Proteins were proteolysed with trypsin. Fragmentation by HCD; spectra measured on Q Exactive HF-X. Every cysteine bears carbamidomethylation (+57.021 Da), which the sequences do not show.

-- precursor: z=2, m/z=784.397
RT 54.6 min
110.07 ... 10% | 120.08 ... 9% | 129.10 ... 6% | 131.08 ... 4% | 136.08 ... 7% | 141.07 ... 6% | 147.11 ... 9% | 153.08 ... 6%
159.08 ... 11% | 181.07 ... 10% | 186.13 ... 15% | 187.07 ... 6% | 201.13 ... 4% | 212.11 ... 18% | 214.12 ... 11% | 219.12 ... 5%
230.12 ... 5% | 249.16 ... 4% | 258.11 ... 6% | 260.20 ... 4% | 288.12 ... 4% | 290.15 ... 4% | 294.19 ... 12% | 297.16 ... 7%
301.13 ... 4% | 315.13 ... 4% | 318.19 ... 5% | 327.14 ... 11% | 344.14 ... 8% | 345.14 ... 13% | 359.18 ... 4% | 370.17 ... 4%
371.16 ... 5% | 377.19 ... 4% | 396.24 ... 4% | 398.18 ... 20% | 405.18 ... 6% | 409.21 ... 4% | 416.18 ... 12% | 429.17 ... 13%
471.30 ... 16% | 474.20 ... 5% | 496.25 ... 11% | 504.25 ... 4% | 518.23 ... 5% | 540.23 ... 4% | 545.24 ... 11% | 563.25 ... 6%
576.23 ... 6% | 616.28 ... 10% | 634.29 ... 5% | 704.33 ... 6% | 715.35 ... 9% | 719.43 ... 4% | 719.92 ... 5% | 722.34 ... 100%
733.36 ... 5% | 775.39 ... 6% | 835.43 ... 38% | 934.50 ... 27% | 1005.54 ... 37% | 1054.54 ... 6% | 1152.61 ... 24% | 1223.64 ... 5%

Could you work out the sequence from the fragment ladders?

The neutral mass of the precursor (m/z 784.397, 2+) is 1566.779 Da.

y series from the C-terminal end, starting value H2O + H+ (19.018):
y1 147.11: +128.09 = K
y2 294.19: +147.08 = F
y3 409.21: +115.02 = D
y4 496.25: +87.04 = S
y6 722.34: +226.09 = tentatively E + P, order unknown
y7 835.43: +113.09 = L/I
y8 934.50: +99.07 = V
y9 1005.54: +71.04 = A
y10 1152.61: +147.07 = F
y11 1223.64: +71.03 = A
Subtract the last y ion from the whole peptide (MH+): 344.15 = a stretch that the mass alone does not identify

Here is the b series, read from the N-terminus and starting from a proton (1.007):
b2 159.08: +158.07 = tentatively A + S, or G + T, order unknown
b3 230.12: +71.04 = A
b4 345.14: +115.02 = D
b5 416.18: +71.04 = A
b6 563.25: +147.07 = F
b7 634.29: +71.04 = A
b8 733.36: +99.07 = V

These steps get as far as <gap 158.07>ADAFAVL<gap 226.09>SDFK, leaving the gaps open. L = Leu or Ile.

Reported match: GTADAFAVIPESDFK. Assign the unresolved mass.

158.07: GT, 158.069 by calculation
226.09: PE, 226.095 by calculation
Its calculated mass is 1566.757 Da, and the precursor gives 1566.779.

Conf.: 99%
Ions assigned:
imm. F 120.08
y1-H2O 129.10
a2 131.08
b2-H2O 141.07
y1 147.11
b2 159.08
int. AD 187.07
b3-H2O 212.11
int. AF 219.12
b3 230.12
int. ADA 258.11
int. TAD 288.12
int. AFA 290.15
y2 294.19
int. FAV 318.19
b4-H2O 327.14
b4 345.14
b5-H2O 398.18
int. ADAF 405.18
y3 409.21
b5 416.18
int. PESD 429.17
y4 496.25
b6-H2O 545.24
b6 563.25
int. PESDF 576.23
b7-H2O 616.28
b7 634.29
y6-H2O 704.33
b8-H2O 715.35
y6 722.34
b8 733.36
parent-H2O++ 775.39
y7 835.43
y8 934.50
y9 1005.54
y10 1152.61
y11 1223.64